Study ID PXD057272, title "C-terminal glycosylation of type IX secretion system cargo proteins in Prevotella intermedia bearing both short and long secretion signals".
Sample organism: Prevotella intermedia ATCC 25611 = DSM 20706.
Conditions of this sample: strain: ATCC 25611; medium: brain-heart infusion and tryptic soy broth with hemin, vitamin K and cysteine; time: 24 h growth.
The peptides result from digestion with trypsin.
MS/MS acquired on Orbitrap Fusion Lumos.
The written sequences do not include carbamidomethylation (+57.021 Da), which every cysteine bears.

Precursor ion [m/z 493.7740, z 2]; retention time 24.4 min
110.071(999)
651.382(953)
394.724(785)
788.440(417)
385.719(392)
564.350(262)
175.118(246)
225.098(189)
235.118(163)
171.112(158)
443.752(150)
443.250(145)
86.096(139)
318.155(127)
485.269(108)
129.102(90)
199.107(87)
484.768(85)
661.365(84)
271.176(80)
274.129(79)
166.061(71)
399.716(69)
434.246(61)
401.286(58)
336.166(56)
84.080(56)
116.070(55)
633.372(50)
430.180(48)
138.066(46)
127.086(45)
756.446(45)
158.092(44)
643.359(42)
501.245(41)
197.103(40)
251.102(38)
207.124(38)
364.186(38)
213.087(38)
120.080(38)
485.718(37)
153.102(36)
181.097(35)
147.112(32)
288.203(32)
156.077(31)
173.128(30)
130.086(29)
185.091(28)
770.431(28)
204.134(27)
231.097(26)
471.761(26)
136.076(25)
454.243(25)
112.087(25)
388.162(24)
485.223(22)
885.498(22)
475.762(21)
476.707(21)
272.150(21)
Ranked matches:
  TPHSYILR	99%
Modifications: none
Formula: C45H71N13O12
Error: -1.1 ppm
Precursor neutral mass: 985.533 Da
Fragment annotation: 86.096 immonium L/I; 110.071 immonium H; 112.087 immonium R-17; 136.076 immonium Y; 158.092 y1-17; 171.112 a2; 175.118 y1; 181.097 b2-18; 197.103 internal HS-28; 199.107 b2; 207.124 internal PH-28; 225.098 internal HS; 235.118 internal PH; 251.102 internal SY; 271.176 y2-17; 288.203 y2; 318.155 b3-18; 336.166 b3; 364.186 internal SYI; 385.719 y6-18^2+; 388.162 internal HSY; 394.724 y6^2+; 401.286 y3; 434.246 y7-18^2+; 443.250 y7^2+; 443.752 y7^2+ isotope; 484.768 precursor-18^2+; 501.245 internal HSYI; 564.350 y4; 633.372 y5-18; 651.382 y5; 770.431 y6-18; 788.440 y6; 885.498 y7